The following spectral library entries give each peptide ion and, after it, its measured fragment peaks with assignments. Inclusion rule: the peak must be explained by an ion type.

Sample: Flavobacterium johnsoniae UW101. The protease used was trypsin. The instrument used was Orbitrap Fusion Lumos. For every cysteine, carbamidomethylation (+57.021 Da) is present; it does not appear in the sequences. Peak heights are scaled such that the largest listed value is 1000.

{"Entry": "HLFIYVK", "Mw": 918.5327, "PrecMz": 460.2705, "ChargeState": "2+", "msms": [[110.070, 1000, "imm(H)"], [120.080, 155, "imm(F)"], [129.101, 773, "y1-H2O"], [130.085, 588, "y1-NH3"], [136.075, 575, "imm(Y)"], [147.112, 693, "y1"], [223.154, 617, "a2"], [233.163, 140, "LF-CO internal"], [246.180, 334, "y2"], [251.149, 720, "b2"], [261.158, 406, "LF internal"], [277.153, 82, "IY internal"], [374.241, 201, "LFI internal"], [380.206, 295, "b3-H2O"], [398.217, 413, "b3"], [409.242, 180, "y3"], [424.222, 215, "FIY internal"], [483.304, 77, "a4"], [511.300, 580, "b4"], [522.325, 116, "y4"], [537.304, 112, "LFIY internal"], [646.365, 184, "a5"], [669.391, 212, "y5"], [674.361, 368, "b5"], [782.478, 150, "y6"]]}
Conf.: 99%